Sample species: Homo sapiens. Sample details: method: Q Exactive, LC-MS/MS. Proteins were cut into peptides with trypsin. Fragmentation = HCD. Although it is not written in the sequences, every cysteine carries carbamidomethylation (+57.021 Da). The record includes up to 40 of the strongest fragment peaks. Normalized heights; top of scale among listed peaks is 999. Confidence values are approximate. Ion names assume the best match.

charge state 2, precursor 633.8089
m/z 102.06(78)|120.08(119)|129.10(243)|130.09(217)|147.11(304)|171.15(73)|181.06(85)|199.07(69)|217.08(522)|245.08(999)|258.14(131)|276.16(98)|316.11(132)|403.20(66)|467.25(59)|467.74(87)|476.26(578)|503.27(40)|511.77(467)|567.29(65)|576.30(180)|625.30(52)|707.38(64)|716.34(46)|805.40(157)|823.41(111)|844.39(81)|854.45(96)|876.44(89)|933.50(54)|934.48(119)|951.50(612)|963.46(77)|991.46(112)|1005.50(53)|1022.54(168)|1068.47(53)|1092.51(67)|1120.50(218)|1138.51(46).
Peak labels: {"y(1)": 147.11, "y(2)": 276.16, "y(5)": 707.38, "y(6)": 854.45, "y(7)": 951.50, "y(7)++": 476.26, "y(8)": 1022.54, "y(8)++": 511.77, "y(9)++": 576.30, "b(2)": 245.08, "b(3)": 316.11, "b(6)": 716.34, "b(7)": 844.39, "b(8)": 991.46, "b(9)": 1120.50, "y(1)-H2O": 129.10, "y(1)-NH3": 130.09, "y(2)-H2O": 258.14, "y(7)-H2O": 933.50, "y(7)-NH3": 934.48, "y(7)-H2O++": 467.25, "y(7)-NH3++": 467.74, "y(8)-NH3++": 503.27, "y(9)-H2O++": 567.29, "a(2)": 217.08, "a(8)": 963.46, "a(9)": 1092.51, "p-NH3++": 625.30, "internal PFRQFE": 805.40, "immonium E": 102.06, "immonium F": 120.08}
Putative peptide: DEAPFRQFEK [99%]
Chemical formula: C57H83N15O18
Calculated monoisotopic mass: 1265.6041 Da
Error: -0.6 ppm
Protein: Microsomal triglyceride transfer protein large subunit (MTTP, P55157)
Position in protein: 833-842
Taxon: Homo sapiens
Measured neutral mass: 1265.603 Da
Residues whose order the peaks leave open: none